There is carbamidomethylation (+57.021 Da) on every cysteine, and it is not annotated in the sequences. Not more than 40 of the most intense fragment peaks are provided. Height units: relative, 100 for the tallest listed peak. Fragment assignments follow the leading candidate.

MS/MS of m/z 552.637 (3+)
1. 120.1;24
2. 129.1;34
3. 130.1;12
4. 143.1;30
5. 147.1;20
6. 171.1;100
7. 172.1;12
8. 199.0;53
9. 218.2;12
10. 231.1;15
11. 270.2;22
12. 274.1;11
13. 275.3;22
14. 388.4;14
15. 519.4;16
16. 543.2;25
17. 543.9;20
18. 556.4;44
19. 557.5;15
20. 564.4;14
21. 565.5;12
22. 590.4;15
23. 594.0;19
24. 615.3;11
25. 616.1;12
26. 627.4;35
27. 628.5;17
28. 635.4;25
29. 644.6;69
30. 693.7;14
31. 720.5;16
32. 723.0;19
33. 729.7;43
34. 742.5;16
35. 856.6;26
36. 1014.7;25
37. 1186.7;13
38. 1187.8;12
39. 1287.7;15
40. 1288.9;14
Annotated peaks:
| m/z | ion |
|---|---|
| 147.1 | y1 |
| 275.3 | y2 |
| 388.4 | y3 |
| 556.4 | y5 |
| 627.4 | y6 |
| 742.5 | y7 |
| 856.6 | y8 |
| 1014.7 | y10 |
| 1186.7 | y12 |
| 594.0 | y12(2+) |
| 1287.7 | y13 |
| 644.6 | y13(2+) |
| 693.7 | y14(2+) |
| 729.7 | y15(2+) |
| 199.0 | b2 |
| 270.2 | b3 |
| 129.1 | y1-H2O |
| 720.5 | y15-H2O(2+) |
| 590.4 | b13-H2O(2+) |
| 171.1 | a2 |
| 557.5 | y5 isotope |
| 628.5 | y6 isotope |
| 1187.8 | y12 isotope |
| 1288.9 | y13 isotope |
Matches:
- VVAVTGDGTNDAPALKK: 0.99
PTMs: none
Formula: C71H122N20O25
Monoisotopic mass: 1654.8890 Da
Bond coverage: 12 of 16
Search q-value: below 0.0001
Neutral mass: 1654.889 Da
Residues whose order the peaks leave open: G6-D7, G8-T9, P13-A14

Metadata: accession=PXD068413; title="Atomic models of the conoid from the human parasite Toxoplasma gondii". The biological material was derived from Toxoplasma gondii. Enzymatic digestion was performed using trypsin. The experiment used Orbitrap Eclipse as its mass spectrometer. MS2 resolution: low (0.5 m/z tolerance).